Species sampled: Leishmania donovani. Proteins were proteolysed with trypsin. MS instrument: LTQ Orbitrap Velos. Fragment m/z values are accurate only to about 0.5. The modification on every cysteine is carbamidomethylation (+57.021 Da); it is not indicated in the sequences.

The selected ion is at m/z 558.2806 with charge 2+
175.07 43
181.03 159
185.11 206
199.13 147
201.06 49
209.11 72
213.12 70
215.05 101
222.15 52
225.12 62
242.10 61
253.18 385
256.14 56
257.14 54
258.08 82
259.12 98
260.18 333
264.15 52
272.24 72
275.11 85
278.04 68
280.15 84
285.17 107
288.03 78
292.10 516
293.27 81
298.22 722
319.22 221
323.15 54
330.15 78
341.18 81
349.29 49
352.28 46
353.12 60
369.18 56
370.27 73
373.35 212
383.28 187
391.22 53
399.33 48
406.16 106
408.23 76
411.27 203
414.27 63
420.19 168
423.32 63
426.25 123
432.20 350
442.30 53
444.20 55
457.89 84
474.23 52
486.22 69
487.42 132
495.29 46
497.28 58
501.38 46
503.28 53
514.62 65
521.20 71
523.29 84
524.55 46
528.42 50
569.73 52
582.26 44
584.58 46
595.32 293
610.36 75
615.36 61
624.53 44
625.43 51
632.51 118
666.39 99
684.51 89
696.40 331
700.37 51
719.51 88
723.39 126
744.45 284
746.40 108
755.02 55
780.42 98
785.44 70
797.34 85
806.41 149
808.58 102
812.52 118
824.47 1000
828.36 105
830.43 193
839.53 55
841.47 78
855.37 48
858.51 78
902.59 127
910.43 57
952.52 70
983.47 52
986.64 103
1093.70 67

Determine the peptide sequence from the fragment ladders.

The precursor sits at m/z 558.2806 with charge 2+, so the neutral mass is 1114.547 Da.

Start at 19.018 (water plus a proton) and follow the y series from the C-terminus:
y1 175.07: +156.05 = R
y3 319.22: +144.15 = a gap that could be G + S
y4 432.20: +112.98 = L/I
y5 595.32: +163.12 = Y
y6 696.40: +101.08 = T
y7 824.47: +128.07 = K/Q
y8 952.52: +128.05 = K/Q
The gap from the last y ion to the whole peptide (MH+) is 163.03, which corresponds to Y

b series, N-terminal end first, starting from the mass of a proton (1.007):
b2 292.10: +291.09 = a gap that could be C(+57.02) + M, or K/Q + Y
b3 420.19: +128.09 = K/Q
b4 521.20: +101.01 = T
b6 797.34: +276.14 = a gap that could be E + F, or E + M(+15.99), or L/I + Y
Last b -> MH+ - H2O (whole peptide): 300.20 = a gap that could be H + Y, or N + W

What the steps support is Y(K/Q)(K/Q)TYL<gap 144.15>R; they leave the rest open. Mass does not tell L from I, so L stands for either.

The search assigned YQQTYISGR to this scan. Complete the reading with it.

144.15 = SG (calculated 144.053)
The whole peptide comes to 1114.541 Da, against 1114.547 measured.

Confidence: 0.99
Fragment matches:
m/z 175.07: y1
m/z 319.22: y3
m/z 432.20: y4
m/z 595.32: y5
m/z 298.22: y5^2+
m/z 696.40: y6
m/z 824.47: y7
m/z 952.52: y8
m/z 292.10: b2
m/z 420.19: b3
m/z 521.20: b4
m/z 797.34: b6
m/z 414.27: y4-H2O
m/z 806.41: y7-H2O
m/z 275.11: b2-NH3
m/z 503.28: b4-H2O
m/z 666.39: b5-H2O
m/z 780.42: b6-NH3
m/z 264.15: a2